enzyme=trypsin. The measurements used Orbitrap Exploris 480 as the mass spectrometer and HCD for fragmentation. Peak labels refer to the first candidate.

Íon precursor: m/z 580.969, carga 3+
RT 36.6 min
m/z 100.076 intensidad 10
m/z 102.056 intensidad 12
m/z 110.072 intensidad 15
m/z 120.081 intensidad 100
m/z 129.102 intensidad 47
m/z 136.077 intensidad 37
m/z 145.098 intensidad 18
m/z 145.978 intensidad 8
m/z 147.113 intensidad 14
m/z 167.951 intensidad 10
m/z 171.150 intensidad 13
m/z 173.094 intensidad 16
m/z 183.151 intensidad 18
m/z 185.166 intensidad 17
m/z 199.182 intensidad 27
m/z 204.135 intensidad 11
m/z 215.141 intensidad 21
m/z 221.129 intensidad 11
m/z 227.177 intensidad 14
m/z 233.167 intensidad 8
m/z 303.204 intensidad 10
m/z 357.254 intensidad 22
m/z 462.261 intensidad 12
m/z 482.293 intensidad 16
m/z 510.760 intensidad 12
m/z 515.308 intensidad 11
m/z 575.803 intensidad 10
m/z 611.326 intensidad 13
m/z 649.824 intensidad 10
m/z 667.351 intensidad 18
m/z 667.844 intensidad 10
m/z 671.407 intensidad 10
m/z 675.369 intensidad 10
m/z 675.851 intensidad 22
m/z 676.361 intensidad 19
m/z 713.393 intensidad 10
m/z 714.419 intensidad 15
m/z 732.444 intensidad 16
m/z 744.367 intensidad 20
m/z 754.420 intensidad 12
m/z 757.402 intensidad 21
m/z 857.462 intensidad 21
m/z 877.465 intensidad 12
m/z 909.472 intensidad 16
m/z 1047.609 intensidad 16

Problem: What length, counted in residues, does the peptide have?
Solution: Number of residues: 16.

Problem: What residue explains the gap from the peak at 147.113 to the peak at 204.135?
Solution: Delta = 57.022; match: glycine (G) (residue mass 57.021).

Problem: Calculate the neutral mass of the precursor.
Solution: Mass (neutral) 1739.885 Da, computed as (m/z − 1.00728) × 3.

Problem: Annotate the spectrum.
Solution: y1 (147.113), y2 (204.135), y3 (303.204), y8 (909.472), y11++ (611.326), y12++ (675.851), b2 (173.094), y1-H2O (129.102), y9-NH3++ (510.760), a2 (145.098), imm. E (102.056), imm. F (120.081), imm. Y (136.077)

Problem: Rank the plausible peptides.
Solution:
1. ATFAEALQDAEKYVGK, secure, 99%

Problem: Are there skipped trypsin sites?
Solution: Count: 1. Location: after K12.

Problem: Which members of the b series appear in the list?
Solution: b2.